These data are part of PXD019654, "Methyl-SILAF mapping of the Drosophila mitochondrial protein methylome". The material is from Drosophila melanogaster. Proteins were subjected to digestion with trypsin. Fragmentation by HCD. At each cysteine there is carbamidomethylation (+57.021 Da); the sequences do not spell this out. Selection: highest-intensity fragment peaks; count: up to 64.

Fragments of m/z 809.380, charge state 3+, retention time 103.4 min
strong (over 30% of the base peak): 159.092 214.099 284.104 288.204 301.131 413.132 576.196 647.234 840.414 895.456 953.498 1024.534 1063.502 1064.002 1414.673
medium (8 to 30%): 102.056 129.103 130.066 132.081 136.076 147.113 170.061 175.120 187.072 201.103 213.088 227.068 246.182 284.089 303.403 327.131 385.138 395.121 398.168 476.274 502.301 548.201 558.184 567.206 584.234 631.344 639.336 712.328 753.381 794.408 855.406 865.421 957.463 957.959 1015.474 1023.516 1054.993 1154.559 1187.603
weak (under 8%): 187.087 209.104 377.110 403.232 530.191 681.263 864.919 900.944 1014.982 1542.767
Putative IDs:
#1 WNPDNAGEKPYMQTYEVDLR (99%)
Molecular formula: C107H156N28O35S; Matched intensity: 50%; Protein match: Succinate dehydrogenase [ubiquinone] iron-sulfur subunit, mitochondrial (SdhB, P21914); Organism: Drosophila melanogaster; Measured neutral mass: 2425.118 Da; Residues whose order the peaks leave open: W1-N2, N5-A6, G7-E8, P10-Y11
Peak labels: 175.120 (y1) | 288.204 (y2) | 403.232 (y3) | 502.301 (y4) | 631.344 (y5) | 794.408 (y6) | 895.456 (y7) | 1023.516 (y8) | 1154.559 (y9) | 1414.673 (y11) | 1542.767 (y12) | 864.919 (y14(2+)) | 957.463 (y16(2+)) | 1014.982 (y17(2+)) | 1063.502 (y18(2+)) | 301.131 (b2) | 1054.993 (y18-17(2+)) | 284.104 (b2-17) | 681.263 (b6-17) | 327.131 (internal NPD) | 398.168 (internal PDNA) | 584.234 (internal PDNAGE) | 102.056 (immonium E) | 136.076 (immonium Y) | 159.092 (immonium W) | 865.421 (y14(2+) M+1) | 957.959 (y16(2+) M+1) | 1064.002 (y18(2+) M+1)